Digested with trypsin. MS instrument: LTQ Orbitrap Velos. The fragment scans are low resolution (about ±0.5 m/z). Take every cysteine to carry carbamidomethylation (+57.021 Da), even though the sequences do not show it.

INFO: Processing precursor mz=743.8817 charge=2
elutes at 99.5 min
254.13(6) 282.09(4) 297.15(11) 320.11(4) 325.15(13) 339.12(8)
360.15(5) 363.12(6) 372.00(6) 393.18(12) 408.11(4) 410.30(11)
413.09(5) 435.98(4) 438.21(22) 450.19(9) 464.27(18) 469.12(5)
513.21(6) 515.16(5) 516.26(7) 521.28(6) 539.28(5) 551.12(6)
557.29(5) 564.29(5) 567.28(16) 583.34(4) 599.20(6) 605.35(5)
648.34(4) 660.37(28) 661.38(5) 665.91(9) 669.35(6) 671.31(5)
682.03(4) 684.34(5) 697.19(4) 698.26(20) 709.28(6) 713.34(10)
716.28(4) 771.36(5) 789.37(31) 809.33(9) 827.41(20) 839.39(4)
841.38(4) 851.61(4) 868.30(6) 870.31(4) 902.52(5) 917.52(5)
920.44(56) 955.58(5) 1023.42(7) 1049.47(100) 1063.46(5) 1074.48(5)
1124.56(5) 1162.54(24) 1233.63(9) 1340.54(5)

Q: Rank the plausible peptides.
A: VGPAIEMEPVTSEK, firm, 99%

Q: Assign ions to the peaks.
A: 363.12 = y3, 464.27 = y4, 660.37 = y6, 789.37 = y7, 920.44 = y8, 1049.47 = y9, 1162.54 = y10, 1233.63 = y11, 665.91 = y12(2+), 254.13 = b3, 325.15 = b4, 438.21 = b5, 567.28 = b6, 698.26 = b7, 827.41 = b8, 1023.42 = b10, 1124.56 = b11, 1340.54 = b13, 771.36 = y7-18, 809.33 = b8-18, 297.15 = a4, 410.30 = a5, 539.28 = a6, 661.38 = y6 isotope

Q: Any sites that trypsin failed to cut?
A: Missed sites: 0.